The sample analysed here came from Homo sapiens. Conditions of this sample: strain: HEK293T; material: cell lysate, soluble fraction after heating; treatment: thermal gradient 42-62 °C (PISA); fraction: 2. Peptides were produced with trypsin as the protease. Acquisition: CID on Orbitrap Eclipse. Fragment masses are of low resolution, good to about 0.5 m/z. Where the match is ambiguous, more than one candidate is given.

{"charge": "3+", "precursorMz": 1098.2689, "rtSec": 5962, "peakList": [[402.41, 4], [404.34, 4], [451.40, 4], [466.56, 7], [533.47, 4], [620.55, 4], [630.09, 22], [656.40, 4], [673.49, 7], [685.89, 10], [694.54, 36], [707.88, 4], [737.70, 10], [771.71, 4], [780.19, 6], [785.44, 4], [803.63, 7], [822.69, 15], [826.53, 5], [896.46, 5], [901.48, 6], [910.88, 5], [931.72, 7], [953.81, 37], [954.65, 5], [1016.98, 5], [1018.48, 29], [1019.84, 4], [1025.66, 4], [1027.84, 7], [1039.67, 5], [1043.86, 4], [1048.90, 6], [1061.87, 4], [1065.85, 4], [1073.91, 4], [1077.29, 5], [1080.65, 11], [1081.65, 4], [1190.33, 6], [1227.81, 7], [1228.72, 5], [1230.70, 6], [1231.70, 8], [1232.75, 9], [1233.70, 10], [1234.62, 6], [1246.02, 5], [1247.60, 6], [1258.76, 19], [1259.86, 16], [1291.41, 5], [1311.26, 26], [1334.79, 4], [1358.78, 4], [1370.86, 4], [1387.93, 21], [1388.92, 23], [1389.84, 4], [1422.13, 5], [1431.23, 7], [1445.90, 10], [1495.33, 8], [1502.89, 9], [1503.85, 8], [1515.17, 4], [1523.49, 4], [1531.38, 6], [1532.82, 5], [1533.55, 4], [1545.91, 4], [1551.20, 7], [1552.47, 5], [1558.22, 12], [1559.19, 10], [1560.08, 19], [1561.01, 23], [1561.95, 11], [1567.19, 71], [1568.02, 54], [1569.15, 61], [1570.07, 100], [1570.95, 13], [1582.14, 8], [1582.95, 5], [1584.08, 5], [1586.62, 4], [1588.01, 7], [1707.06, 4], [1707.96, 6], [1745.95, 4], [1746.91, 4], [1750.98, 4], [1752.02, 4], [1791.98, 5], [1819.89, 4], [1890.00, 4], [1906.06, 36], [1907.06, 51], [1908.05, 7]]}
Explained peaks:
y1 +K[TMTpro]: 451.40
y4 +PVR: 803.63
y5 +Q: 931.72
y8 +PTE: 1258.76
y8²⁺: 630.09
y9 +E: 1387.93
y10 +D: 1502.89
y12 +GF: 1707.06
y13 +L: 1819.89
y14 +S: 1907.06
y15²⁺ +F: 1027.84
y23²⁺: 1388.92
b1 +[TMTpro]-V: 404.34
b3 +LR: 673.49
b12²⁺: 737.70
b14²⁺ +LG: 822.69
b16 +FD: 1906.06
b16²⁺: 953.81
b17²⁺ or y15-H2O²⁺: 1018.48
y8 isotope: 1259.86
y10 isotope: 1503.85
y14 isotope: 1908.05
Candidate sequences: {"[TMTpro]-VLRPPGGGSNFSLGFDEPTEQPVRK[TMTpro]": "99%"}
Monoisotopic mass: 3291.7861 Da; Precursor error: -0.4 ppm; Matched intensity: 31%; Bonds covered: 14 of 24; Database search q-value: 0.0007; Source protein: Jupiter microtubule associated homolog 1 (JPT1, Q9UK76); Position in protein: 20-44; Protein's organism: Homo sapiens; Measured neutral mass: 3291.785 Da; Stretches of unproven order: P4-N10, P18-E20, P22-R24